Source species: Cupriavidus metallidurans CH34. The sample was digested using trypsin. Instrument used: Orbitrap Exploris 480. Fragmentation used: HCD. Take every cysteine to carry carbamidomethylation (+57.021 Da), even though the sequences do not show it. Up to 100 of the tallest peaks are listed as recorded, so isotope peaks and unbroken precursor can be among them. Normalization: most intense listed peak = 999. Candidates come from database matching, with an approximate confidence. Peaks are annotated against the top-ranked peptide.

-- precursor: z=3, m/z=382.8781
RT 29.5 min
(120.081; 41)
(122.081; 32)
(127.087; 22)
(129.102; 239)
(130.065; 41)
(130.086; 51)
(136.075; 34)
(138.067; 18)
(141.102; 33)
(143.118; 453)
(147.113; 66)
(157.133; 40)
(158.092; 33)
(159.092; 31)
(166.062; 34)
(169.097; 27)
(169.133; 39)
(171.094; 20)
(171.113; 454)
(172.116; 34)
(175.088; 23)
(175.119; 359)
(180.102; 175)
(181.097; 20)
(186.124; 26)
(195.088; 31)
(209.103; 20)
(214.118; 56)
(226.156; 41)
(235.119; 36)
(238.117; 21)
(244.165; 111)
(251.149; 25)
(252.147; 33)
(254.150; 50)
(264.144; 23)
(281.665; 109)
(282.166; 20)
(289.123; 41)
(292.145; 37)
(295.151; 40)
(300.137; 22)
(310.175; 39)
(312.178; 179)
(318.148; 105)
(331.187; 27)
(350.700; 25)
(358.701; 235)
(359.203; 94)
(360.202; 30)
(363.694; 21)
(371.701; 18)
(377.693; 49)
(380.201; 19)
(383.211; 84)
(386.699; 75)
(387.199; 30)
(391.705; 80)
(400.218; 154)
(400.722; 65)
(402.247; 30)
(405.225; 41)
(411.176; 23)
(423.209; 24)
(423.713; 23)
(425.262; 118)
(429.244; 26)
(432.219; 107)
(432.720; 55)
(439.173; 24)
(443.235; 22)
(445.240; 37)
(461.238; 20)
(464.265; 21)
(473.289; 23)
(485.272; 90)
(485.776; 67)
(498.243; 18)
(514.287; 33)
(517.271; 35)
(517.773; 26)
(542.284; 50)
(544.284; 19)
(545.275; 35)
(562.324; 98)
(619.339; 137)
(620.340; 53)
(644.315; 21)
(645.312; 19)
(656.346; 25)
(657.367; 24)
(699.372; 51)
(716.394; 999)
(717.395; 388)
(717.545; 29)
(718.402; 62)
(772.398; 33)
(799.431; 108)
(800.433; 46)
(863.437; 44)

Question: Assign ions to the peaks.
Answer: 716.39 y6 | 171.11 b2 | 143.12 a2 | 717.40 y6 iso1 | 175.12 y1 | 358.70 y6++ | 312.18 y2 | 400.22 y7-CH4SO++ | 619.34 y5 | 425.26 y3 | 281.67 y4++ | 799.43 y7-CH4SO | 432.22 y7++ | 318.15 internal-GIM(ox) | 562.32 y4 | 359.20 y6++ iso1 | 485.27 y9-CH4SO++ | 485.78 y9-CH4SO++ iso1 | 400.72 y7-CH4SO++ iso1 | 718.40 y6 iso2 | 432.72 y7++ iso1 | 620.34 y5 iso1 | 699.37 y6-NH3 | 542.28 internal-PGHIH | 800.43 y7-CH4SO iso1 | 863.44 y7 | 405.23 internal-PGHI | 295.15 y2-NH3 | 310.18 y5++ | 517.27 y9++ | 172.12 b2 iso1 | 158.09 y1-NH3 | 195.09 internal-GH | 517.77 y9++ iso1 | 251.15 internal-HI | 439.17 internal-M(ox)PGH | 282.17 y4++ iso1

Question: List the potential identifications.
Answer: IGIM(ox)PGHIHR (prob. 99%)